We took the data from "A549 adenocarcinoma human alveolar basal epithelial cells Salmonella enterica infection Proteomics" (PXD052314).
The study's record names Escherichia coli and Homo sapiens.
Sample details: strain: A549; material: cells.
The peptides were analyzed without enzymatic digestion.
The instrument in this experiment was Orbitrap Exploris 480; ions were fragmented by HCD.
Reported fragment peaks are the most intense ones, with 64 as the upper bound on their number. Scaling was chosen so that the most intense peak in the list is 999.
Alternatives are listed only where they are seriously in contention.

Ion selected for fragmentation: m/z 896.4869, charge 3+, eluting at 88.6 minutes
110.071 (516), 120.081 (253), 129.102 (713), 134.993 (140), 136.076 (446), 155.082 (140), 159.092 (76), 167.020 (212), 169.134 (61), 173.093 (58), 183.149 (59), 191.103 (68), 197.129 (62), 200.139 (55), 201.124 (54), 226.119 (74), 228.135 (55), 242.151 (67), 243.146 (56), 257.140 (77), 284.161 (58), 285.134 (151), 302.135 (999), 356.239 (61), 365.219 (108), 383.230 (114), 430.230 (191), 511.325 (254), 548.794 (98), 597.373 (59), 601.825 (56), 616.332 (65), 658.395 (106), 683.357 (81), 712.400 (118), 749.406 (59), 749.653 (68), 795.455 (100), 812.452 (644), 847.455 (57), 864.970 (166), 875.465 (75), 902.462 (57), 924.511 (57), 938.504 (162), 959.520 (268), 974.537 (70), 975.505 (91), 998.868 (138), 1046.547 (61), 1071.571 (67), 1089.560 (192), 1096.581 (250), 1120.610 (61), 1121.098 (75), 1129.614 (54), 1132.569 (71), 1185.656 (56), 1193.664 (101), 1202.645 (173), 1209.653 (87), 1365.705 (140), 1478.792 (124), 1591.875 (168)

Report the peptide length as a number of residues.
The peptide is 23 residues long.

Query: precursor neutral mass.
Neutral mass = 3 × (m/z − 1.00728) = 2686.439 Da.

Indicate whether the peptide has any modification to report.
Negative.

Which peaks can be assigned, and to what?
110.071 (immonium H), 120.081 (immonium F), 136.076 (immonium Y), 155.082 (internal PG), 169.134 (internal PV-CO), 197.129 (internal PV), 200.139 (internal NL-CO), 226.119 (b2-NH3), 228.135 (internal NL), 242.151 (internal LQ), 243.146 (b2), 257.140 (internal HF-CO), 284.161 (internal PVS), 285.134 (internal HF), 302.135 (y3), 383.230 (internal PVSV), 430.230 (y4), 511.325 (internal PVSVK), 548.794 (y10^2+), 597.373 (b5), 601.825 (b10^2+), 616.332 (y6), 683.357 (b11^2+), 712.400 (b6), 812.452 (y8), 864.970 (b14^2+), 875.465 (b7), 938.504 (b15^2+), 959.520 (y9), 974.537 (b8), 1071.571 (b18-NH3^2+), 1089.560 (b9), 1096.581 (y10), 1120.610 (b19-H2O^2+), 1121.098 (b19-NH3^2+), 1129.614 (b19^2+), 1193.664 (b20^2+), 1202.645 (b10), 1365.705 (b11), 1478.792 (b12), 1591.875 (b13)

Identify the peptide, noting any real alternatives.
1. KNLQLDYVDLYLIHFPVSVKPGE [99%]

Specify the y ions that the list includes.
y3, y4, y6, y8, y9 and y10.

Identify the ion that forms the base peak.
The signal at m/z 302.135 corresponds to y3, namely the last 3 residues (PGE), charge 1+.